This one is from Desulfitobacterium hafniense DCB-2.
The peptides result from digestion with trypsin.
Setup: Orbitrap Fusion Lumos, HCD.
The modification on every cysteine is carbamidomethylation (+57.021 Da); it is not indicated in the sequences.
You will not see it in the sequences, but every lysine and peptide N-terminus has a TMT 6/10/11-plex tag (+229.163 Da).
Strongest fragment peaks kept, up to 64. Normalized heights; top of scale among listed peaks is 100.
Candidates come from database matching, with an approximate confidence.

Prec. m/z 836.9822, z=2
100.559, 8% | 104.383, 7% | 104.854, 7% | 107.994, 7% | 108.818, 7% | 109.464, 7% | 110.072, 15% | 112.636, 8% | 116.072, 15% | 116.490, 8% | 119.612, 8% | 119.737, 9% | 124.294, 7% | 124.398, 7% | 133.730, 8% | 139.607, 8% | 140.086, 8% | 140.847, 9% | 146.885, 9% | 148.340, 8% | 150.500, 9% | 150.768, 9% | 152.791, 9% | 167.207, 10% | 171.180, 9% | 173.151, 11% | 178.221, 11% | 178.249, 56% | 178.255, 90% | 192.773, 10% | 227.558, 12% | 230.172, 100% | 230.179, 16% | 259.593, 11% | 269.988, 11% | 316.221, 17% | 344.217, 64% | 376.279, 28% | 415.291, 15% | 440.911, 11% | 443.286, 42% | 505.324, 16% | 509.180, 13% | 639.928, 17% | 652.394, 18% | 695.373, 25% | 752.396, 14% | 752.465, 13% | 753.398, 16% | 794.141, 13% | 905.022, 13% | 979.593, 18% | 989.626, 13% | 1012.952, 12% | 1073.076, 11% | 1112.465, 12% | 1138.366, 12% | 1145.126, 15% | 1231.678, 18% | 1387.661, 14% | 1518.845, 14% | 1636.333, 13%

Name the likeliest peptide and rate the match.
NVHDGVAVFEK
Posterior probability: 0.99

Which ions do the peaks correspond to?
- imm H, 110.072
- tag ion, 230.172
- a1, 316.221
- b1, 344.217
- y1, 376.279
- a2, 415.291
- b2, 443.286
- y2, 505.324
- y3, 652.394
- b4, 695.373
- b5, 752.396

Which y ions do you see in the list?
y1, y2 and y3.